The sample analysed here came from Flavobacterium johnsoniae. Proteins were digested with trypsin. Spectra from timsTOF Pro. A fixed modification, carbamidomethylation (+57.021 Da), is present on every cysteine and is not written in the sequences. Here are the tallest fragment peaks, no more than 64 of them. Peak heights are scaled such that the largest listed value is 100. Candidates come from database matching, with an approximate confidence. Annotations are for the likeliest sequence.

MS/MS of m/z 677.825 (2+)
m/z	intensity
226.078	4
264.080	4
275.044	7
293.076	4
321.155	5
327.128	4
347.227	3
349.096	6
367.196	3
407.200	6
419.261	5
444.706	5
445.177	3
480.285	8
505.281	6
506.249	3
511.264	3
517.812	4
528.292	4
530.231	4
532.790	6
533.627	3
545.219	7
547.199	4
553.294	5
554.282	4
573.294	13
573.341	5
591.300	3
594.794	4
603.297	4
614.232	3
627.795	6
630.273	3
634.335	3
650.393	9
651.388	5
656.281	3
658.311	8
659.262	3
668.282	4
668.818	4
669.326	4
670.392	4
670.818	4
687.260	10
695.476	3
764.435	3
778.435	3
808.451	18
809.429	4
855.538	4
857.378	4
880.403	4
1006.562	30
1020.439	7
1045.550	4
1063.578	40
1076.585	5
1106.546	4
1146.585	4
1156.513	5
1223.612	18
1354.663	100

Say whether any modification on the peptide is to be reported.
No reportable modification.

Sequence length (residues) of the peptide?
It has 13 residues.

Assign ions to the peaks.
264.080: a2, 349.096: b3, 367.196: y3, 480.285: y4, 547.199: b5, 603.297: y12-H2O++, 650.393: y6, 668.818: precursor-H2O++, 669.326: precursor-NH3++, 687.260: b7-H2O, 808.451: y8, 857.378: b9-H2O, 1006.562: y10, 1045.550: y11-H2O, 1063.578: y11, 1223.612: y12

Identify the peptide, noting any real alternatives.
1. MCGPTGTGILYGK - almost certain, 99%

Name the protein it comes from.
Cysteine desulfurase (BKM63_06855, A0A1J7CA65), residues 225 to 237; the same sequence is also encoded elsewhere (other genes: 1).

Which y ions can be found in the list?
y3, y4, y6, y8, y10, y11 and y12.

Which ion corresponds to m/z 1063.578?
m/z 1063.578 is due to y11, that is, the last 11 residues (GPTGTGILYGK), charge 1+.